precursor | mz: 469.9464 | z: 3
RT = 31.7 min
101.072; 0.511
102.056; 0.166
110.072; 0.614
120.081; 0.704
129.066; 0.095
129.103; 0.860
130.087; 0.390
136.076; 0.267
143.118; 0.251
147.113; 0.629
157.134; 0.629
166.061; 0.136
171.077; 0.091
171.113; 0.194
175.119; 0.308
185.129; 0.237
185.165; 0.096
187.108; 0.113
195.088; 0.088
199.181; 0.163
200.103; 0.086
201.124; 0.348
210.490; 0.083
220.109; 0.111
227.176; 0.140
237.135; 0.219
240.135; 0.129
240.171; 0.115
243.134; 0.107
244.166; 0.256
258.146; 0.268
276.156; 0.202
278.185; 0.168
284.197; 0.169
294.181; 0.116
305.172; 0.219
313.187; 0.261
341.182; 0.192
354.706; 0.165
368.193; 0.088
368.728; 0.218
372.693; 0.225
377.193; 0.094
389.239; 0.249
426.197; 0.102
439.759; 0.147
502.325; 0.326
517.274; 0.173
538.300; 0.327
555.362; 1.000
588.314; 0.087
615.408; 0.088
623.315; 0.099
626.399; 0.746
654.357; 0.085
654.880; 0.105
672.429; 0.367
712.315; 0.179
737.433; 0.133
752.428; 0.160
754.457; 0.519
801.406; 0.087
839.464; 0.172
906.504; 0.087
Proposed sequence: VHKEELGLLLEK (prob. 99%)
Modified residues: none
Chemical formula: C64H110N16O19
Calculated mass: 1406.8133 Da
Precursor mass error: +2.9 ppm
Bond coverage: 9 of 11
Neutral mass: 1406.817 Da
Fragment matches: 102.056 imm. E; 110.072 imm. H; 129.103 y1-H2O; 130.087 y1-NH3; 147.113 y1; 237.135 b2; 258.146 y2-H2O; 276.156 y2; 284.197 int(LGL); 389.239 y3; 502.325 y4; 615.408 y5; 623.315 b5; 654.880 y11 2+; 672.429 y6; 906.504 b8

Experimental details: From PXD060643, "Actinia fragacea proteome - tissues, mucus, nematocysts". Species of origin: Actinia fragacea. Sample details: extract: SDT buffer protein extract, trypsin digest. Protein digestion was performed with trypsin. Run on Q Exactive HF, fragmented with HCD.